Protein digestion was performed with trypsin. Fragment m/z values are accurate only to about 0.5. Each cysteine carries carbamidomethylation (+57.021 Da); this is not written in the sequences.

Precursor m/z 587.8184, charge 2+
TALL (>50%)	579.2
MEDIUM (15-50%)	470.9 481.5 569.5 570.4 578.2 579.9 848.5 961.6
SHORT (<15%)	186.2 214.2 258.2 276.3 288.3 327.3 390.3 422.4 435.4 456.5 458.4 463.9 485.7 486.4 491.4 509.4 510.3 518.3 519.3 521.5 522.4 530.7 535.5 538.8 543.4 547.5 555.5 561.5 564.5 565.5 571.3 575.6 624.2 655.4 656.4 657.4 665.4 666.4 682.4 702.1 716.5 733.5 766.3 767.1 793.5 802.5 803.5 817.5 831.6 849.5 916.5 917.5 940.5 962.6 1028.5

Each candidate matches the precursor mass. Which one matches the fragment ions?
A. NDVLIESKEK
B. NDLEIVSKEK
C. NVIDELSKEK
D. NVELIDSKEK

Option C: NVIDELSKEK.

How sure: firm
Identified fragments:
- a2+, 186.2
- b2+, 214.2
- y2-H2O+, 258.2
- y2+, 276.3
- b3+, 327.3
- y8++, 481.5
- y4+, 491.4
- p-H2O++, 579.2
- y6+, 733.5
- y7+, 848.5
- y7+ 13C, 849.5
- y8+, 961.6
- y8+ 13C, 962.6
- b9+, 1028.5